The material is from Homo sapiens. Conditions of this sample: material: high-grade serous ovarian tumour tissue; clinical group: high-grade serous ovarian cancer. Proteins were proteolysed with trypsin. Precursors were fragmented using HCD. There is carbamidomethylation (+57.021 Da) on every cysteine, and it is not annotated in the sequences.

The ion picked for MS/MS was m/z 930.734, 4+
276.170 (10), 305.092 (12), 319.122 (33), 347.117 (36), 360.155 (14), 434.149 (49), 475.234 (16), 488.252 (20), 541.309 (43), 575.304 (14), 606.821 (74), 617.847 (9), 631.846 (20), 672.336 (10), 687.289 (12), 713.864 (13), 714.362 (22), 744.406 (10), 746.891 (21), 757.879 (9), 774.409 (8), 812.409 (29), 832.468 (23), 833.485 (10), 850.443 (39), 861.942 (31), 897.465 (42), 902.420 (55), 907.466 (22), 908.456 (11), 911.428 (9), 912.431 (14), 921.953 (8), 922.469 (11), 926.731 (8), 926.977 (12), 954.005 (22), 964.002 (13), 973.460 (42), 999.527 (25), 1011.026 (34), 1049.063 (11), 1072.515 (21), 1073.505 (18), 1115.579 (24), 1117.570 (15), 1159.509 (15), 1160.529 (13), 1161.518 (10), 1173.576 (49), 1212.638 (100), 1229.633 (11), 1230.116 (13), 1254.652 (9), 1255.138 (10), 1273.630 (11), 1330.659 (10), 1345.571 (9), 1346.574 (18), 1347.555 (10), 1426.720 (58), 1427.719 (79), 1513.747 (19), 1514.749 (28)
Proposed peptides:
#1 KLEEERHNLITEMVALNPDFKPPADYKPPATR | 0.90
Chemical formula: C166H263N45O50S
Protein: Splicing factor 1 (SF1, Q15637)
Position in protein: 104-135
Precursor neutral mass: 3718.907 Da
Residues the ladder does not order: K1-H7, N8-L9, T11-E12, P18-D19, F20-K21, P23-D25, Y26-K27, P28-A30, T31-R32
Peak assignments: 276.170 [y2] | 360.155 [internal PDF] | 488.252 [internal PDFK] | 541.309 [y5] | 575.304 [b9 2+] | 606.821 [y11 2+] | 631.846 [b10 2+] | 672.336 [internal PPADYK] | 744.406 [y13 2+] | 746.891 [b12 2+] | 812.409 [b13 2+] | 832.468 [y7] | 850.443 [y15 2+] | 861.942 [b14 2+] | 897.465 [b15 2+] | 907.466 [y16 2+] | 922.469 [b7] | 954.005 [b16 2+] | 964.002 [y17 2+] | 999.527 [y18 2+] | 1011.026 [b17 2+] | 1049.063 [y19 2+] | 1115.579 [y10] | 1212.638 [y11] | 1229.633 [y22 2+] | 1254.652 [b21 2+]